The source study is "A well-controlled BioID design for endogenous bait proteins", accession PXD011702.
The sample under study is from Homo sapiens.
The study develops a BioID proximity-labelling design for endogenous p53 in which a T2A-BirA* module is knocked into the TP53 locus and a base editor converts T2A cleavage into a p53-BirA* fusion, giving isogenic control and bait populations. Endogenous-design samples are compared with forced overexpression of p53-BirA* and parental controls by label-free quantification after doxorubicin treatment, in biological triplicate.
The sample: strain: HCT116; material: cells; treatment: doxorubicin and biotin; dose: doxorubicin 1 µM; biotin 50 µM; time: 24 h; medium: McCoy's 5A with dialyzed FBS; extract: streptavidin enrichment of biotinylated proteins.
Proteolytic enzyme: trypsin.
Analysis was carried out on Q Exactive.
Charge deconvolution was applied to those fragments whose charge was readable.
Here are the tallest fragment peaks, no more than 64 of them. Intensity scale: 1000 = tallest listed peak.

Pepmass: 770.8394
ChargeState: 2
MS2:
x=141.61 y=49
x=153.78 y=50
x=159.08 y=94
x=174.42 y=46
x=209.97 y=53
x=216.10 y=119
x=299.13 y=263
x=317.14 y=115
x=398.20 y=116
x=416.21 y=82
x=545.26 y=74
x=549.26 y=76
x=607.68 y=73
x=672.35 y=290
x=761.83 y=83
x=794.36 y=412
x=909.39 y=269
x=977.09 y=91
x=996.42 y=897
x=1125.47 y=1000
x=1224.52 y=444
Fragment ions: 549.26: y5; 794.36: y8; 909.39: y9; 996.42: y10; 1125.47: y11; 1224.52: y12; 159.08: b2; 216.10: b3; 317.14: b4; 416.21: b5; 545.26: b6; 299.13: b4-H2O; 398.20: b5-H2O; 761.83: precursor-H2O++
Candidate peptides: {"TGGTVESDGSTESTGR": 0.99}
Mods: none; Molecular formula: C58H97N19O30; Precursor error: -0.4 ppm; Intensity explained: 86%; Bonds covered: 8 of 15; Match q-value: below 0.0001; Species: Homo sapiens; Measured neutral mass: 1539.664 Da; Residues whose order the peaks leave open: T1-G2, G9-T11, E12-R16